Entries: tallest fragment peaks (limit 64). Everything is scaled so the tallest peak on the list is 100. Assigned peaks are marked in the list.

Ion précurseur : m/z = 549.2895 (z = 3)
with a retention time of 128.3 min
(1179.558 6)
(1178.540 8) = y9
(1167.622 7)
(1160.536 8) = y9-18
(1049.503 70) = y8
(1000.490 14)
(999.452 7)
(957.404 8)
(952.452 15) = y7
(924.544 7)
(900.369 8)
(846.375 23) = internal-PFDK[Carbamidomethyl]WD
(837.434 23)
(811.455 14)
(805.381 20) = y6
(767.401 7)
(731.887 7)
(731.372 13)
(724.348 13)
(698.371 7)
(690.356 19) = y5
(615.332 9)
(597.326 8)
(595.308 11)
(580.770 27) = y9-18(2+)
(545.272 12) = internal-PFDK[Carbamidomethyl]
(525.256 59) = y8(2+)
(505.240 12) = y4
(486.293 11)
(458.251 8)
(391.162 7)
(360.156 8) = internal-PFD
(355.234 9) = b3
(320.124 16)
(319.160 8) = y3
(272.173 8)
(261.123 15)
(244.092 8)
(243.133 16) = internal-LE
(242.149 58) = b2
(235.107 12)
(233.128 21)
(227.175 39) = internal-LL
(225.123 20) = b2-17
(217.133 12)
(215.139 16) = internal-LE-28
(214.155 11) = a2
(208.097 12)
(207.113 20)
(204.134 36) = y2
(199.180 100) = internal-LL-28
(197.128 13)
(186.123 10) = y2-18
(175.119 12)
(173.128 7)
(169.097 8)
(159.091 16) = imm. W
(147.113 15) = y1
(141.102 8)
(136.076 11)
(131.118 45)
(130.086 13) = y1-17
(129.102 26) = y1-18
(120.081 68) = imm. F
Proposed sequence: LQLLEPFDK[Carbamidomethyl]WDGK [very likely]
Theoretical neutral mass: 1644.8512 Da | Precursor mass error: -2.7 ppm | Cleavages seen: 11 of 12 | Taxon: Mus musculus | Order taken from the database: L1-Q2

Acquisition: In terms of species, the sample is from Mus musculus. Sample details: genotype: wild type. Enzyme: trypsin. Spectra were acquired by HCD fragmentation; the instrument was Q Exactive Plus.